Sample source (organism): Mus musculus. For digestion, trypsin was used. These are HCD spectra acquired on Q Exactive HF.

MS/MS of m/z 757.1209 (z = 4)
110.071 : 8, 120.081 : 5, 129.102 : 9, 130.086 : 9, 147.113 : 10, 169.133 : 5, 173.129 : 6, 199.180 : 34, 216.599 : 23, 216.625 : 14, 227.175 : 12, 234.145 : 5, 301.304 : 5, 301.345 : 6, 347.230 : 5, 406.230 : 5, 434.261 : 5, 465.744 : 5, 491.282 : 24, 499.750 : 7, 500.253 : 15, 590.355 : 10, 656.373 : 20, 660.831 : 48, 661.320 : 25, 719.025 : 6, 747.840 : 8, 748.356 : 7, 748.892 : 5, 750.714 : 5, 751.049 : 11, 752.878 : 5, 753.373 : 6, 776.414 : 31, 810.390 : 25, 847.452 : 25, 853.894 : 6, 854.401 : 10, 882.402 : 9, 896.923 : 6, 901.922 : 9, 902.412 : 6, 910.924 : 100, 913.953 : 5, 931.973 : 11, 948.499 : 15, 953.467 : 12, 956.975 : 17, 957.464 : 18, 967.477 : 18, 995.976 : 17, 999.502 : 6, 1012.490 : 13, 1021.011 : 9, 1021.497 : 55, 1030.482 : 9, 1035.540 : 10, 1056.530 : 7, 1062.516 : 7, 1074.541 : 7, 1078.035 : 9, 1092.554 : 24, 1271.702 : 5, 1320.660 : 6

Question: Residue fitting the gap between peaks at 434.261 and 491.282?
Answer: A difference of 57.021 is observed; it matches glycine (G), residue mass 57.021.

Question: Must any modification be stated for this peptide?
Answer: No, none to report.

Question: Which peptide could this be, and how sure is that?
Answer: IRSLADYRTEDPSDSGGLGSTADAVGSSLK, near certain, 98%

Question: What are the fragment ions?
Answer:
y1: 147.113
y3: 347.230
y4: 434.261
y5: 491.282
y6: 590.355
y8: 776.414
y9: 847.452
y10: 948.499
y11: 1035.540
y12: 1092.554
b6: 656.373
b11: 1320.660
b11++: 660.831
b13++: 752.878
b14++: 810.390
b15++: 853.894
b17++: 910.924
b18++: 967.477
b19++: 995.976
y1-H2O: 129.102
y1-NH3: 130.086
y10-H2O++: 465.744
y12-H2O: 1074.541
b17-H2O++: 901.922
b17-NH3++: 902.412
b20-H2O++: 1030.482
b13++ isotope: 753.373
b15++ isotope: 854.401

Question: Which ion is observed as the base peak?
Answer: The ion b17++ gives the peak at m/z 910.924; it corresponds to the first 17 residues (IRSLADYRTEDPSDSGG), charge 2+.

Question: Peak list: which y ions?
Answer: y1, y3, y4, y5, y6, y8, y9, y10, y11 and y12.